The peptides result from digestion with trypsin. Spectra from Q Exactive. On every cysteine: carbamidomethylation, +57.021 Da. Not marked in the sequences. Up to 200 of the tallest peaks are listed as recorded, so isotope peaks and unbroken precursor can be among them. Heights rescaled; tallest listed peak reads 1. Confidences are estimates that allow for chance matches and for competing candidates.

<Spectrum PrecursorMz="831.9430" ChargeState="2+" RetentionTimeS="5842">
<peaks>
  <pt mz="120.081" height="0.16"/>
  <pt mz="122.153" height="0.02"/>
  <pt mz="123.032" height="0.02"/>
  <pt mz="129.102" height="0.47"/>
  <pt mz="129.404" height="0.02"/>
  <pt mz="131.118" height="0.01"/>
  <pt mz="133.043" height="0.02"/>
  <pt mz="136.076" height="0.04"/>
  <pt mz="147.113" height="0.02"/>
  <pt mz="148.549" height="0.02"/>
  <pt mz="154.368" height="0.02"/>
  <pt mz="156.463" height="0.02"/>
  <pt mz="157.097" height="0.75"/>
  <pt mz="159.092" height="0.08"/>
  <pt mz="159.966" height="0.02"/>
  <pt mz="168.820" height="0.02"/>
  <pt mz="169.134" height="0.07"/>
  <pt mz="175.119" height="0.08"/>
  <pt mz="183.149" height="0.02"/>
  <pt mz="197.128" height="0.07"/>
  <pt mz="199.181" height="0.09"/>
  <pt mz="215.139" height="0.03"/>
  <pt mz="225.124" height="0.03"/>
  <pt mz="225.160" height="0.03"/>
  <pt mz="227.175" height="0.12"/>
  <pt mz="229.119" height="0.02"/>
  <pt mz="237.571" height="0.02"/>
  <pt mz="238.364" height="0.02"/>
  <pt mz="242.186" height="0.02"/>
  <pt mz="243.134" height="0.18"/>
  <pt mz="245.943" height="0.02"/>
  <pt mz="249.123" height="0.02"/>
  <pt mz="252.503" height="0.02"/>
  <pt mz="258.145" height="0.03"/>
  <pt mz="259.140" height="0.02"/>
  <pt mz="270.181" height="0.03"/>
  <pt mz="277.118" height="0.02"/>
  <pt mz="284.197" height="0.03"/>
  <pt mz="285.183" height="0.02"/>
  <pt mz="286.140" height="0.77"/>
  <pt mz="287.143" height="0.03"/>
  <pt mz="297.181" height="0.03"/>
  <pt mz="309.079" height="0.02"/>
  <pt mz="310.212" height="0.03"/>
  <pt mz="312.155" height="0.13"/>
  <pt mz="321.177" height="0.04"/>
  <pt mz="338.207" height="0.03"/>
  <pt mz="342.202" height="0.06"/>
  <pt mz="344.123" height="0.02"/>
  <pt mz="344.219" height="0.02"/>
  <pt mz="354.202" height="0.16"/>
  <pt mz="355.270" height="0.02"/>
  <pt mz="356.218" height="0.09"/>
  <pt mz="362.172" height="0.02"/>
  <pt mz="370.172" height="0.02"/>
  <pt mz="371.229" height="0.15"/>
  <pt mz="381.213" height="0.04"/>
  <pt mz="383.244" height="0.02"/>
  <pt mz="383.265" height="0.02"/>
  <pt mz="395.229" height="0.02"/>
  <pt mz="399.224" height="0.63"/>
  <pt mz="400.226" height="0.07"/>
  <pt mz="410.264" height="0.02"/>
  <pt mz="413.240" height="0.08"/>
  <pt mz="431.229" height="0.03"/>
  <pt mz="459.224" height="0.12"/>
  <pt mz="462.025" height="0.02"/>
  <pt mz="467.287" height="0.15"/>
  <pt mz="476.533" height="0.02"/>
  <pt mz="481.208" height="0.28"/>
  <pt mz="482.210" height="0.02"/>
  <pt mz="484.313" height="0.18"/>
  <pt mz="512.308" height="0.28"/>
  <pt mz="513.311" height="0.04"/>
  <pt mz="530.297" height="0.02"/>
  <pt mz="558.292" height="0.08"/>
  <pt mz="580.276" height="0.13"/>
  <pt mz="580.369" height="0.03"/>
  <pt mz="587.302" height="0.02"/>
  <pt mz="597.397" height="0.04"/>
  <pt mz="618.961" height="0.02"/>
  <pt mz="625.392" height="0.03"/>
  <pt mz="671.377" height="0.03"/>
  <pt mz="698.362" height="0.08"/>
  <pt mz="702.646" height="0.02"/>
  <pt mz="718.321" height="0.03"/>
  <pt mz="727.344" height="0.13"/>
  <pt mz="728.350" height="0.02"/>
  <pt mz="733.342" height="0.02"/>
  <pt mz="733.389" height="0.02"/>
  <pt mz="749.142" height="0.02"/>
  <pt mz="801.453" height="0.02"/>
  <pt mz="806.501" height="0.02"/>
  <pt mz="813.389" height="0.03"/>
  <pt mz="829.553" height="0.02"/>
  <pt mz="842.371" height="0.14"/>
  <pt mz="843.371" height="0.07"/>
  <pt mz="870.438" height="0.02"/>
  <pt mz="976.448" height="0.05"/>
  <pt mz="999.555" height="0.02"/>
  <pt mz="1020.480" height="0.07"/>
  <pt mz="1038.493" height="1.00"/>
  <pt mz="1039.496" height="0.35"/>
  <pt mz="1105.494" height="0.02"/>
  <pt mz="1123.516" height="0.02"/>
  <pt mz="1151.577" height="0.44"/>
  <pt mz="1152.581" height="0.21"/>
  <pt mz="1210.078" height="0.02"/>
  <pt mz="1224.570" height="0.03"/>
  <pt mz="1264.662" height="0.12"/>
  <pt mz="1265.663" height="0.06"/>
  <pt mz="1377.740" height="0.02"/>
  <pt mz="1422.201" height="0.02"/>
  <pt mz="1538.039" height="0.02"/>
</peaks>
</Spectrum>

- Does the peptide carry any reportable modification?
  No, none to report.

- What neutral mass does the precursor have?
  That works out to 1661.871 Da: (m/z − 1.00728) × 2.

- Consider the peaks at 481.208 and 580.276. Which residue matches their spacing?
  Measured gap 99.068 versus residue mass 99.068: a match to valine (V).

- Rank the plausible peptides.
  GVELILPVDFVCSSK - high, 99%

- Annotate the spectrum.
  147.113: y(1), 321.177: y(3), 481.208: y(4), 580.276: y(5), 727.344: y(6), 842.371: y(7), 1038.493: y(9), 1151.577: y(10), 1264.662: y(11), 1377.740: y(12), 157.097: b(2), 286.140: b(3), 399.224: b(4), 512.308: b(5), 625.392: b(6), 1020.480: y(9)-18, 381.213: b(4)-18, 129.102: a(2), 258.145: a(3), 371.229: a(4), 484.313: a(5), 597.397: a(6), 169.134: int(PV-28), 197.128: int(PV), 199.181: int(LI-28), 215.139: int(EL-28), 225.124: int(EL-18), 227.175: int(LI), 229.119: int(VE), 243.134: int(EL), 310.212: int(LPV), 312.155: int(PVD), 338.207: int(ELI-18), 342.202: int(VEL), 356.218: int(ELI), 362.172: int(VDF), 459.224: int(PVDF), 558.292: int(PVDFV), 718.321: int(PVDFVC), 120.081: Imm-F, 133.043: Imm-C(cam), 287.143: b(3) M+1, 400.226: b(4) M+1, 482.210: y(4) M+1, 513.311: b(5) M+1, 728.350: y(6) M+1, 843.371: y(7) M+1, 1039.496: y(9) M+1, 1152.581: y(10) M+1, 1265.663: y(11) M+1

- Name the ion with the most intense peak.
  The peak at m/z 1038.493 comes from y(9), that is, the last 9 residues (PVDFVCSSK), charge 1+.

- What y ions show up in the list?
  y1, y3, y4, y5, y6, y7, y9, y10, y11 and y12.

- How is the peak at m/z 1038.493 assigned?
  What appears at m/z 1038.493 is y(9), namely the last 9 residues (PVDFVCSSK), charge 1+.

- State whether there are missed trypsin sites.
  None present.